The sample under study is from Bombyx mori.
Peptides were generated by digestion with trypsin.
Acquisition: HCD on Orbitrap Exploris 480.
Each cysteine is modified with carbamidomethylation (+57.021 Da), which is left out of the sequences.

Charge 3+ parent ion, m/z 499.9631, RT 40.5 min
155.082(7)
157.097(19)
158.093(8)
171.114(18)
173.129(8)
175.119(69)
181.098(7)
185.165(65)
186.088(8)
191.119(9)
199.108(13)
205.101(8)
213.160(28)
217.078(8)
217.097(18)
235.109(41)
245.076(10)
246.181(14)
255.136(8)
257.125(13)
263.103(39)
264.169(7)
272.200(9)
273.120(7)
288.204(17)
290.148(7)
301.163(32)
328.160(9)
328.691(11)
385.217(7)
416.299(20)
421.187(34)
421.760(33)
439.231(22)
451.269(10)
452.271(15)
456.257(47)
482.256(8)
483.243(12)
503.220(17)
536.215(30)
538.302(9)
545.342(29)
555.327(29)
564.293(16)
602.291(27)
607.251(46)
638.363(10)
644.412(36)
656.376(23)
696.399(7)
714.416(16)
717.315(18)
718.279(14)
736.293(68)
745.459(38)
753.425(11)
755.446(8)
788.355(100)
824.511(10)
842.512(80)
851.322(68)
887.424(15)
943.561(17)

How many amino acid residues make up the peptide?
14 residues in total.

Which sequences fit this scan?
{"KAANAVTPTVELRK": "99%"}

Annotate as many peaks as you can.
257.125 = internal-AAN, 264.169 = y4-H2O²⁺, 328.160 = internal-AANA, 328.691 = b7²⁺, 385.217 = b4, 416.299 = y3, 421.760 = y7²⁺, 439.231 = b5-NH3, 456.257 = b5, 538.302 = b6-NH3, 545.342 = y4, 555.327 = b6, 638.363 = b7-H2O, 644.412 = y5, 656.376 = b7, 745.459 = y6, 753.425 = b8, 842.512 = y7, 943.561 = y8

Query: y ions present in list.
y3, y4, y5, y6, y7 and y8.

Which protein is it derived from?
Fatty acid-binding protein, muscle (BmFABP1, Q2QEH2), residues 31 to 44; the same sequence is also encoded elsewhere (other genes: 1).